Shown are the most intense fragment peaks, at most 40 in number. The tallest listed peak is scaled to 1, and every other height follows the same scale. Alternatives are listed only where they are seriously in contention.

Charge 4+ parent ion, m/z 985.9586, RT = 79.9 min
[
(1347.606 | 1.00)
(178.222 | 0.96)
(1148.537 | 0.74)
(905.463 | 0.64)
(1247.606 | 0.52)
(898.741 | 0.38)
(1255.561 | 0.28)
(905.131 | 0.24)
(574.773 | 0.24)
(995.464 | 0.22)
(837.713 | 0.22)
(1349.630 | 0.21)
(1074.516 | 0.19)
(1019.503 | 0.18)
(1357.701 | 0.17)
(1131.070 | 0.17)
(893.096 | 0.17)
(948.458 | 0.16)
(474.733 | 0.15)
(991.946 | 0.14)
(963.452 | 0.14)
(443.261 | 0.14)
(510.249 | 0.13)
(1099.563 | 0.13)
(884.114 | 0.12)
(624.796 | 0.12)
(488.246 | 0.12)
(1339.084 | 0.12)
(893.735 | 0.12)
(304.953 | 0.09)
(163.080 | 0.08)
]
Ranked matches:
#1 RPFFEEAAAEVPSPDSEVSSYSSK[GG]YAPHSWPESR (confidence 60%)
Fragment assignments:
- y23++, 1347.61
- b10, 1148.54
- b11, 1247.61
- y23+++, 898.74
- y21++, 1255.56
- b10++, 574.77
- y8, 995.46
- b9, 1019.50
- b8, 948.46
- b8++, 474.73
- y16++, 991.95
- b9++, 510.25
- y4, 488.25
- y23-NH3++, 1339.08

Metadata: In terms of species, the sample is from Homo sapiens. Conditions of this sample: strain: HEK293T; material: cells; extract: K-ε-GG ubiquitin remnant peptide enrichment. Proteolysis: trypsin. Tandem mass spectra were obtained on Orbitrap Fusion Lumos by means of HCD fragmentation.